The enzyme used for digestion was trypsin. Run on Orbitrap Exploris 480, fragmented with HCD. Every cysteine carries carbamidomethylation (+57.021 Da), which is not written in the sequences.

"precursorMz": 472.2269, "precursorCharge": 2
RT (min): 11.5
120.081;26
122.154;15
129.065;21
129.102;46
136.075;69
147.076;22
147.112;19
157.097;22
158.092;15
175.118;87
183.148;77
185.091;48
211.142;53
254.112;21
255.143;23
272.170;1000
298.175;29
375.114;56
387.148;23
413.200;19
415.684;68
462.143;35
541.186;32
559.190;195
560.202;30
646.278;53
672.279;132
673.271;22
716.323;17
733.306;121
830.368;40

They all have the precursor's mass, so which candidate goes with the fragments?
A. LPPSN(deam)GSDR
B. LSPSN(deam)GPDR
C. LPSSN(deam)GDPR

Option: C; peptide: LPSSN(deam)GDPR.

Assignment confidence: 0.90
Annotated peaks:
  157.097 int PS-CO
  158.092 y1-NH3
  175.118 y1
  183.148 a2
  185.091 int PS
  211.142 b2
  255.143 y2-NH3
  272.170 y2
  298.175 b3
  375.114 int SN(deam)GD
  387.148 int PSSN(deam)
  415.684 y8++
  646.278 y6
  672.279 b7
  733.306 y7
  830.368 y8